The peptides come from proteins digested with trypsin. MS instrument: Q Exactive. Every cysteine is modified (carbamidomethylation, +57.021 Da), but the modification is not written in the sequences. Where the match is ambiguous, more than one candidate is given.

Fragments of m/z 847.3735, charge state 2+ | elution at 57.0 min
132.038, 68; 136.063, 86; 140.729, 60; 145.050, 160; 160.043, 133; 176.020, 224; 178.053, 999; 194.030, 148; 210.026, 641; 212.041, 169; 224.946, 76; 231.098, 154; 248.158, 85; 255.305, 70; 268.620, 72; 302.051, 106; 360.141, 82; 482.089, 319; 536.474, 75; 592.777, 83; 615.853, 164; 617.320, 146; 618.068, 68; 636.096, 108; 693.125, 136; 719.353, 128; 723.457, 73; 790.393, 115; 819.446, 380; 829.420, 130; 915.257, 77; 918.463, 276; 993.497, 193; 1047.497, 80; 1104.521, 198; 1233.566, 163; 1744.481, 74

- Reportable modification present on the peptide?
  No, none to report.

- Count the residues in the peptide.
  Residue count: 17.

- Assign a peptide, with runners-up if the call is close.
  {"ETTEEGEGAAAAAEETK": 0.99}

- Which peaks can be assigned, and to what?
  231.098  b2
248.158  y2
719.353  y7
790.393  y8
918.463  y10
1047.497  y11
1104.521  y12
1233.566  y13

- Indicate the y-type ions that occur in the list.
  y2, y7, y8, y10, y11, y12 and y13.

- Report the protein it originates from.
  40S ribosomal protein S8 (LOC104231794, A0A1U7WX54, Nicotiana sylvestris), residues 133 to 149; it is shared, with other genes numbering 1.

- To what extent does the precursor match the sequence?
  Calculated m/z 847.3736 implies an error of -0.1 ppm.

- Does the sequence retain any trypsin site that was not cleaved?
  It has none.